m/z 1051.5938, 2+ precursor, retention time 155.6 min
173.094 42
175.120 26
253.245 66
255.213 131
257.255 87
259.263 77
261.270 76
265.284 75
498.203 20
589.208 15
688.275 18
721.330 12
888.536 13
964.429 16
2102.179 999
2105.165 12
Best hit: [TMTpro]-EVIELPLTNPELFQR
Assignment confidence: tentative, 60%
Neutral mass: 2101.173 Da
Labelled peaks: 175.120 y1+; 888.536 b5+; 2102.179 p+

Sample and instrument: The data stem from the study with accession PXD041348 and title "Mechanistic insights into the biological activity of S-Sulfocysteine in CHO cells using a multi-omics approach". The material is from Cricetulus griseus. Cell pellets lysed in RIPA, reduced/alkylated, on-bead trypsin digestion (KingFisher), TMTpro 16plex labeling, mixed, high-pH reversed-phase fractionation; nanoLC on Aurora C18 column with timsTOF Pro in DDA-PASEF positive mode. Recorded for this sample: run type: fraction series; strain: CHO-K1 GS; material: cells; extract: tryptic peptides, high pH reversed-phase fraction; fraction: fraction 3. enzyme=trypsin. For these measurements the instrument was timsTOF Pro.